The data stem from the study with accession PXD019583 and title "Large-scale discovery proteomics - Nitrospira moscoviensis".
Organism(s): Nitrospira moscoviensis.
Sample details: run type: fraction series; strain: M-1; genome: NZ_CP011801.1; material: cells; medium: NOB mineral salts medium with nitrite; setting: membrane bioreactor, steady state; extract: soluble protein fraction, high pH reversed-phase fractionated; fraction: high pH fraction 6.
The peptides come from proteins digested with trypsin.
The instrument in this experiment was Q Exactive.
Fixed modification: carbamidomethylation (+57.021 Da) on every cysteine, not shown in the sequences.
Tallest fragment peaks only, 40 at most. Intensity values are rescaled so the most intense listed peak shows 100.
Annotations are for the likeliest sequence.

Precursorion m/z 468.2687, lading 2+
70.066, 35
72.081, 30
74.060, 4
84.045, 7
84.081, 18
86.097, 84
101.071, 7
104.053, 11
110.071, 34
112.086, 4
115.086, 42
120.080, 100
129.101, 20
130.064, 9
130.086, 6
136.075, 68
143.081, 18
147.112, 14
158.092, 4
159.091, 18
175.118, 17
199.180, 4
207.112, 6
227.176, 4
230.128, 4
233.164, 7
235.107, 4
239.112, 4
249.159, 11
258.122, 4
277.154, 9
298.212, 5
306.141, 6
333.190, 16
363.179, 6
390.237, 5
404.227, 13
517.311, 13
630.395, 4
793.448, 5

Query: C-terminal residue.
That is lysine (K).

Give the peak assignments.
84.081: Imm-K-NH3
86.097: Imm-L/I
115.086: a2
129.101: y1-H2O
130.086: y1-NH3
136.075: Imm-Y
143.081: b2
147.112: y1
159.091: Imm-W
199.180: int. LL-CO
207.112: int. AY-CO
227.176: int. LL
230.128: int. AW-CO
235.107: int. AY
249.159: int. YL-CO
258.122: int. AW
277.154: int. YL
298.212: int. LLA
306.141: b3
333.190: y2
390.237: int. YLL
404.227: y3
517.311: y4
630.395: y5

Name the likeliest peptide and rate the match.
AAYLLAWK, probability 99%

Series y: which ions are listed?
y1, y2, y3, y4 and y5.

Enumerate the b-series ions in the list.
b2 and b3.

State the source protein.
Vitamin B12-dependent ribonucleotide reductase (nrdJ, A0A0K2GCN6), residues 882 to 889.